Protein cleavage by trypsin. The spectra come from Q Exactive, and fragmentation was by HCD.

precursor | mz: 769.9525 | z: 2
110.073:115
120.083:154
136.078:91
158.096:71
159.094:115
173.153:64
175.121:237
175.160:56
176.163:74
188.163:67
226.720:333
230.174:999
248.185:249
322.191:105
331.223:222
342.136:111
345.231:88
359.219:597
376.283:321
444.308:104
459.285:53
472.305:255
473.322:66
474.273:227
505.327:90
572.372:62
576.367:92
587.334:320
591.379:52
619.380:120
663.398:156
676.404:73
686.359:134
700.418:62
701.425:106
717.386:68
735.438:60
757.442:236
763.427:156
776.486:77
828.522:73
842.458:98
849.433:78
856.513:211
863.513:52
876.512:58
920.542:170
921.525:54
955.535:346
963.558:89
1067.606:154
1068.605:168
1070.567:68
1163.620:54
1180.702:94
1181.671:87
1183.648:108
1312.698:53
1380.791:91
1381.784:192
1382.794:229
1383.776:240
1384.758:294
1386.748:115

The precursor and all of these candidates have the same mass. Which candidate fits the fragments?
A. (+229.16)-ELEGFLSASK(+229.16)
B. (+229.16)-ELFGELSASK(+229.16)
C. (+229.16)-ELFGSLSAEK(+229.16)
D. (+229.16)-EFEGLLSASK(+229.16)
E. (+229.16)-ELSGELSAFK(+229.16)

Choice C ((+229.16)-ELFGSLSAEK(+229.16)). The number of matched b and y ions is 6 for A, 10 for B, 17 for C, 4 for D and 6 for E.

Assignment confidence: almost certain, 99%
Identified fragments: 376.283 [y1 +K(+229.16)], 505.327 [y2 +E], 576.367 [y3 +A], 663.398 [y4 +S], 776.486 [y5 +L], 863.513 [y6 +S], 920.542 [y7 +G], 1067.606 [y8 +F], 1180.702 [y9 +L], 359.219 [b1 +(+229.16)-E], 472.305 [b2 +L], 619.380 [b3 +F], 676.404 [b4 +G], 763.427 [b5 +S], 876.512 [b6 +L], 963.558 [b7 +S], 1163.620 [b9 +AE], 331.223 [a1], 444.308 [a2], 591.379 [a3], 735.438 [a5], 120.083 [Imm-F], 230.174 [cleaved tag], 1068.605 [y8 M+1]